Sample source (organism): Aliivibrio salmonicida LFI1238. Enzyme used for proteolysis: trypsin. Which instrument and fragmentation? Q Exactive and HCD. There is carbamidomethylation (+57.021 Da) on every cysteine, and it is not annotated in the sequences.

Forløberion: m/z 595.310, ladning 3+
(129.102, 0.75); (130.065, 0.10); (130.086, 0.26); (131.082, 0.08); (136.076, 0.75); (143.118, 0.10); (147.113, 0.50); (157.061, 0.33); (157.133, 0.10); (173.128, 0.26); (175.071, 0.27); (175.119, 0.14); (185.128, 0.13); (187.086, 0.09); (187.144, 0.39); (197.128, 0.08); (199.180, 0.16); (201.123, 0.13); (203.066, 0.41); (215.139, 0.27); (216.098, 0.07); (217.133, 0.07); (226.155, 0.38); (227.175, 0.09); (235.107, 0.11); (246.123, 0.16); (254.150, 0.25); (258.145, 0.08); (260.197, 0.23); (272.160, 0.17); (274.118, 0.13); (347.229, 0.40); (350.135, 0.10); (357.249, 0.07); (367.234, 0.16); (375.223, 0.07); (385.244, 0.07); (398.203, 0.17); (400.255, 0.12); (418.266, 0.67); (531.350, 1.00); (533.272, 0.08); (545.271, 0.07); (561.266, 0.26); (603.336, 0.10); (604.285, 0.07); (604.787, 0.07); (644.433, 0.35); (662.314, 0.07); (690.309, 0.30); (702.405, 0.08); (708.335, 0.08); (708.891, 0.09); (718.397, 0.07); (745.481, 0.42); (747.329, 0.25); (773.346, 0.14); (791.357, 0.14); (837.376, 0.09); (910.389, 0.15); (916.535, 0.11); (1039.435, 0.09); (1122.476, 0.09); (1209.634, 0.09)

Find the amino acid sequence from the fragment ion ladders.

With a charge of 3+, the precursor at m/z 595.310 amounts to 1782.908 Da as a neutral molecule.

Here is the y series, read from the C-terminus and starting from water plus a proton (19.018):
y1 147.113: +128.095 = K
y2 260.197: +113.084 = L/I
y3 347.229: +87.032 = S
y4 418.266: +71.037 = A
y5 531.350: +113.084 = L/I
y6 644.433: +113.083 = L/I
y7 745.481: +101.048 = T
y(n) 1209.634: +464.153 = an unread stretch
End of the y ladder to MH+: 574.28 = an unread stretch

In the b series, reading runs from the N-terminus and begins at a proton (1.007):
b2 203.066: +202.059 = a gap (could be A + M, or D + S, in either order)
b3 350.135: +147.069 = F
b(n) 747.329: +397.194 = an unread stretch
b(n) 910.389: +163.060 = Y
b(n) 1039.435: +129.046 = E

Between the cleavages of b 350.135 and y 1209.634, by the precursor mass: 225.15 = a gap (could be K + P, in either order)
Between the cleavages of b 747.329 and y 1209.634, by the precursor mass: 172.04 = a gap (could be D + G, in either order)

Result: [202.059 Da]F[225.15 Da][172.04 Da]YETLLASLK, incomplete where a mass is shown. Any L could be I.

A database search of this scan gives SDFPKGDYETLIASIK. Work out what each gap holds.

202.059: SD, 202.059 by calculation
225.15: PK, 225.148 by calculation
172.04: GD, 172.048 by calculation
The whole peptide comes to 1782.904 Da, against 1782.908 measured.

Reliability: 0.99
What each peak is: 129.102 -> y1-H2O | 130.086 -> y1-NH3 | 136.076 -> Imm-Y | 147.113 -> y1 | 157.133 -> IA-CO internal | 175.071 -> a2 | 185.128 -> IA internal | 187.144 -> TL-CO internal | 197.128 -> TL-H2O internal | 199.180 -> LI-CO internal | 201.123 -> y4-NH3²⁺ | 203.066 -> b2 | 215.139 -> TL internal | 226.155 -> PK internal | 227.175 -> LI internal | 254.150 -> IAS-H2O internal | 260.197 -> y2 | 272.160 -> IAS internal | 347.229 -> y3 | 350.135 -> b3 | 385.244 -> LIAS internal | 398.203 -> PKGD internal | 400.255 -> y4-H2O | 418.266 -> y4 | 531.350 -> y5 | 561.266 -> PKGDY internal | 644.433 -> y6 | 690.309 -> PKGDYE internal | 708.891 -> y13-H2O²⁺ | 745.481 -> y7 | 747.329 -> b7 | 910.389 -> b8 | 1039.435 -> b9 | 1122.476 -> b10-H2O | 1209.634 -> y11